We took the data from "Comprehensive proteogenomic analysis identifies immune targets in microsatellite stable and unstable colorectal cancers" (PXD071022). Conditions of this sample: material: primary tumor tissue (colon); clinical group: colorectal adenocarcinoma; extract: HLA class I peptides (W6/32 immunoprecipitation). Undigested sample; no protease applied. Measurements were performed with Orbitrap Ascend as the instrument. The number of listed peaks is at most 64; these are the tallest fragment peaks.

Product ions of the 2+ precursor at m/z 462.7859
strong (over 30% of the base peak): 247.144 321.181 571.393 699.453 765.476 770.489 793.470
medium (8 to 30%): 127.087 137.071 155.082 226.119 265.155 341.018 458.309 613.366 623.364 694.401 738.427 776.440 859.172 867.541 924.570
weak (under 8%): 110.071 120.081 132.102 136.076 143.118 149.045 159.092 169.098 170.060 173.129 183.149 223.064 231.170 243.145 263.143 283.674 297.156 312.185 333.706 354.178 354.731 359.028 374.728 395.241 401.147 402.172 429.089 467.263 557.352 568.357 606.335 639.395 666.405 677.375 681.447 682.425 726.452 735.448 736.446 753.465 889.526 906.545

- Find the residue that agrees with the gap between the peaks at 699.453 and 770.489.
  Gap: 71.036 | Match: alanine (A) | Residue mass: 71.037

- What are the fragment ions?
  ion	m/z
y1+ +L	132.102
y2+ +V	231.170
y4+ +RA	458.309
y5+ +I	571.393
y6+ +Q	699.453
y7+ +A	770.489
y8+ +P	867.541
b2+ +GP	155.082
b3+ +A	226.119
b4+ +Q	354.178
b5+ +I	467.263
b6+ +R	623.364
b6++	312.185
b7+ +A	694.401
b8+ +V	793.470
y6-NH3+	682.425
y7-NH3+	753.465
b2-H2O+	137.071
b6-NH3+	606.335
b7-NH3+	677.375
b8-NH3+	776.440
a2+	127.087
a7+	666.405
a8+	765.476
int(PA)	169.098
int(PAQ)	297.156

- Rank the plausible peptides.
  GPAQIRAVL - secure, 99%

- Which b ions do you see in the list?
  b2, b3, b4, b5, b6, b7 and b8.

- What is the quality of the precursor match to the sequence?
  With a calculated m/z of 462.7849, the error comes to +2.2 ppm.